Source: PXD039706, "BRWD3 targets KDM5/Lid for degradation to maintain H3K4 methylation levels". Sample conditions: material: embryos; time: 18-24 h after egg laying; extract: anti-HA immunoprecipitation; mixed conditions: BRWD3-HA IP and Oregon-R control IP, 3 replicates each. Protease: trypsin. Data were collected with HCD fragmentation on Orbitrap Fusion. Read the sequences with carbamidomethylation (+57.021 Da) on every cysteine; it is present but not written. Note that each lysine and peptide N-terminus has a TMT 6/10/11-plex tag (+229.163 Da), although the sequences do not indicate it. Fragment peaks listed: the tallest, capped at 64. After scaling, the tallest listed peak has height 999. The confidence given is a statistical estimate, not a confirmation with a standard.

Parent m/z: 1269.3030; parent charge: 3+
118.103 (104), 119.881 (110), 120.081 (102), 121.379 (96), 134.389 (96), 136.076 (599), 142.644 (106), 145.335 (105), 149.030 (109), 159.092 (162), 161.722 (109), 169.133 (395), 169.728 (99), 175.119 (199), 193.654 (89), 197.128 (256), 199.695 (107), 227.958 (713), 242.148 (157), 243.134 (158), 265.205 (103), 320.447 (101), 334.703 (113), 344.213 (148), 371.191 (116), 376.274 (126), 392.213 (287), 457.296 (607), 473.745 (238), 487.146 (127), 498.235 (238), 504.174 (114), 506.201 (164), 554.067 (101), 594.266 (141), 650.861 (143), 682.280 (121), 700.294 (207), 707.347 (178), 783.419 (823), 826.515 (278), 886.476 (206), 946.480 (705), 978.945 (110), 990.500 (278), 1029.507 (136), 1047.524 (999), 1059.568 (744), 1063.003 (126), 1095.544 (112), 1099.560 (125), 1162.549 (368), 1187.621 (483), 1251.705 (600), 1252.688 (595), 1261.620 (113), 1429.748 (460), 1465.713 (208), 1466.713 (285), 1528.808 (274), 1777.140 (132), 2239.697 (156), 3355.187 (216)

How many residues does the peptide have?
Residues: 32.

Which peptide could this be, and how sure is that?
1. NLPNDYLQLEVPVWDSDIGFVDGPSVLATCSR	firm, 99%

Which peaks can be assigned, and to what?
1047.524 is y10, 783.419 is b5, 1059.568 is b7, 946.480 is b6, 457.296 is b2, 136.076 is immonium Y, 1187.621 is b8, 1429.748 is b10, 169.133 is int(VP-CO), 1162.549 is y11, 1466.713 is y14 isotope, 990.500 is y9, 1528.808 is b11, 197.128 is int(VP), 498.235 is int(PVWD), 1465.713 is y14, 700.294 is int(PVWDSD), 175.119 is y1, 707.347 is y6, 506.201 is y4-NH3, 159.092 is immonium W, 243.134 is int(LE), 242.148 is int(LQ), 344.213 is b1, 594.266 is y5, 1029.507 is y10-H2O, 371.191 is int(QLE), 504.174 is int(WDSD), 1261.620 is y12, 120.081 is immonium F